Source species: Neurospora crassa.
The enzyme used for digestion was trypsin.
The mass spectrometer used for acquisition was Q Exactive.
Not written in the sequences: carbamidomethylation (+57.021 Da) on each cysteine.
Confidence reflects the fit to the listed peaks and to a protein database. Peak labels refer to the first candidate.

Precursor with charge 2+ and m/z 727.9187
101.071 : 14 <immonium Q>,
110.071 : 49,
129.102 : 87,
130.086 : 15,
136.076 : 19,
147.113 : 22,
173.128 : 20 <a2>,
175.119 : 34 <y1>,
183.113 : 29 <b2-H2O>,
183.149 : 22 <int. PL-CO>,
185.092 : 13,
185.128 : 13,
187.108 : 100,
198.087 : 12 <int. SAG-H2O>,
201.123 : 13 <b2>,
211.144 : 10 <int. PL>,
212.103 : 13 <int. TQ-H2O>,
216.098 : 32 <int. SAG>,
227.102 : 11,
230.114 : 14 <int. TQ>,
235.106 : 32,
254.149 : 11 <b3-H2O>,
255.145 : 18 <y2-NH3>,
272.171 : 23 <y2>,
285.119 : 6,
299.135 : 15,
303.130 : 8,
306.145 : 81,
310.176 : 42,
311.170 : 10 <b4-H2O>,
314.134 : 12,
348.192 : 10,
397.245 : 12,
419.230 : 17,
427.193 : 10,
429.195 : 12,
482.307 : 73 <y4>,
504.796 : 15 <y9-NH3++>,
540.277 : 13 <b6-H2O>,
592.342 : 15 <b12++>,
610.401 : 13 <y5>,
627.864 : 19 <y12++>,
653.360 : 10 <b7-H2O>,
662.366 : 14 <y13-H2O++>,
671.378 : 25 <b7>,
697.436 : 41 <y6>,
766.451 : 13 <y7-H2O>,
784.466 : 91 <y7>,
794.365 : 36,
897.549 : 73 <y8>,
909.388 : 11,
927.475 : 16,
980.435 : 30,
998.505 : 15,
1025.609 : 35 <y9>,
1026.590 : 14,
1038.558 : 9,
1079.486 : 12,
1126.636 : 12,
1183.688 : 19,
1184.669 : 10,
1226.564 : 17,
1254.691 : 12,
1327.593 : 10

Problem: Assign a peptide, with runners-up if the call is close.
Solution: ISAGTQLSSKPLPR
Estimated confidence: 0.99

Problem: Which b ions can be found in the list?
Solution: b2, b7 and b12.

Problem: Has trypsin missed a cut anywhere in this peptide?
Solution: Zero missed sites.

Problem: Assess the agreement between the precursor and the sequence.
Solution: Calculated m/z: 727.9199; error: -1.7 ppm.

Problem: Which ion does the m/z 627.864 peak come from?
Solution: m/z 627.864: y12++, the last 12 residues (AGTQLSSKPLPR), charge 2+.